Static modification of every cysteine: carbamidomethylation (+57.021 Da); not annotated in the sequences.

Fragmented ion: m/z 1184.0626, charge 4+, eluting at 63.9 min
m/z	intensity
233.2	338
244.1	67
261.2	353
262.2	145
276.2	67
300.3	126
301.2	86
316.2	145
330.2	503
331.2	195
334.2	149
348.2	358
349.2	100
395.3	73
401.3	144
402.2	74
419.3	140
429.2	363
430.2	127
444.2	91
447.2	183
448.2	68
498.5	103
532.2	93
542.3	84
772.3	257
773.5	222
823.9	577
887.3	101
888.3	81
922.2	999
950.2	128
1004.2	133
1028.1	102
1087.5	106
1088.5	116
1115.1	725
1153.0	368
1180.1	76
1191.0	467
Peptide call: LFSVLSDQFQNNPYAYFSQLREEDPVHYEESIDSYFISR [60%]
Peaks accounted for:
233.2	338	a2
244.1	67	y2-H2O
261.2	353	b2
262.2	145	y2
276.2	67	none
300.3	126	none
301.2	86	none
316.2	145	none
330.2	503	b3-H2O
331.2	195	none
334.2	149	none
348.2	358	b3
349.2	100	none
395.3	73	none
401.3	144	none
402.2	74	none
419.3	140	a4
429.2	363	b4-H2O
430.2	127	b4-H2O M+1
444.2	91	y7²⁺
447.2	183	b4
448.2	68	b4 M+1
498.5	103	none
532.2	93	none
542.3	84	b5-H2O
772.3	257	y6
773.5	222	none
823.9	577	y13²⁺
887.3	101	y7
888.3	81	none
922.2	999	none
950.2	128	none
1004.2	133	none
1028.1	102	none
1087.5	106	y9
1088.5	116	none
1115.1	725	none
1153.0	368	none
1180.1	76	none
1191.0	467	none

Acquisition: The biological source of the sample is Bacillus subtilis subsp. subtilis NCIB 3610 = ATCC 6051 = DSM 10. Recorded for this sample: strain: NCIB 3610; material: pellicle biofilm cells; time: 32 h. Digestion enzyme: trypsin. Fragmentation | HCD. Expect fragment mass errors of up to 0.5 m/z.